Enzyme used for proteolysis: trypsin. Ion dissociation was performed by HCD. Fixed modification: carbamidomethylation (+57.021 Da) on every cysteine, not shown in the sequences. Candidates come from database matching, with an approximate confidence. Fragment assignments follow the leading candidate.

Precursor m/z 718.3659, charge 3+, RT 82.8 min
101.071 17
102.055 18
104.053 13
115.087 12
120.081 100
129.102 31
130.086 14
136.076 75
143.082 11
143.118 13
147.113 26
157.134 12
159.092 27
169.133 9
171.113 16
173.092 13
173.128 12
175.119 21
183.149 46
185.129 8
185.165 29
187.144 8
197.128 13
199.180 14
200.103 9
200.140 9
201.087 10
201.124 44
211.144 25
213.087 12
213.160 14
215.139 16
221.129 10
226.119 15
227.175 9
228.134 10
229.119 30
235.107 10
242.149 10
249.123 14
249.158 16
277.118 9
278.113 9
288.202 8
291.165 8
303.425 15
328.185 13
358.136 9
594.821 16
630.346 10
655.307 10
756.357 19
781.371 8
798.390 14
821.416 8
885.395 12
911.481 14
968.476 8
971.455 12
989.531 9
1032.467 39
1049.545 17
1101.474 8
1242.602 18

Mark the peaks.
101.07 (imm. Q) | 102.06 (imm. E) | 120.08 (imm. F) | 129.10 (y1-H2O) | 130.09 (y1-NH3) | 136.08 (imm. Y) | 147.11 (y1) | 185.17 (a2) | 213.16 (b2) | 291.17 (y3) | 328.19 (b3) | 358.14 (int(NDQ)) | 655.31 (y6) | 756.36 (y7) | 781.37 (b7-NH3) | 798.39 (b7) | 885.40 (y8) | 911.48 (b8) | 1032.47 (y9) | 1242.60 (y11)

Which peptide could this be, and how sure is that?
{"VIDINDQIPIFETSNYGSK": "99%"}

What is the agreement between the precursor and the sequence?
Error in ppm: +3.3 (calculated m/z 718.3635).